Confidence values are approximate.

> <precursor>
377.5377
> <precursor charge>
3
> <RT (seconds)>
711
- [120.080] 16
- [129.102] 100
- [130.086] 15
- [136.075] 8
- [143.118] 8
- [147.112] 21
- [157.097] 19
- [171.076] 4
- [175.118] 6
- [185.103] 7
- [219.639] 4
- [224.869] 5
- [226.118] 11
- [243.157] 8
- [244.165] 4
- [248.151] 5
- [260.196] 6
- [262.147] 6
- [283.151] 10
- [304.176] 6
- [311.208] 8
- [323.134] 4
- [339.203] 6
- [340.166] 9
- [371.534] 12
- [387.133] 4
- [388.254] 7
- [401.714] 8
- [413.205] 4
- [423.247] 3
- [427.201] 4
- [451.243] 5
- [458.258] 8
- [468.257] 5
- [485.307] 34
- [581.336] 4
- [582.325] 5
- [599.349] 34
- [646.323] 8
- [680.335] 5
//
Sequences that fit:
1) QSLRPDC[Propionamide]IK | favoured
Observed mass: 1129.591 Da
Fragment ions: 147.112 = y1, 260.196 = y2, 646.323 = y5, 401.714 = y6^2+, 458.258 = y7^2+, 582.325 = b5, 129.102 = y1-H2O, 130.086 = y1-NH3, 468.257 = b4-NH3, 680.335 = b6-NH3, 427.201 = b7-H2O^2+, 371.534 = p-H2O^3+, 387.133 = int PDC[Propionamide]

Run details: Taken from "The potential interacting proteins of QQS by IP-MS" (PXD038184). Source species: Arabidopsis thaliana. The sample: material: anthers; time: flower stage 12-15; extract: immunoprecipitate. Enzyme used for proteolysis: trypsin. These are HCD spectra acquired on LTQ.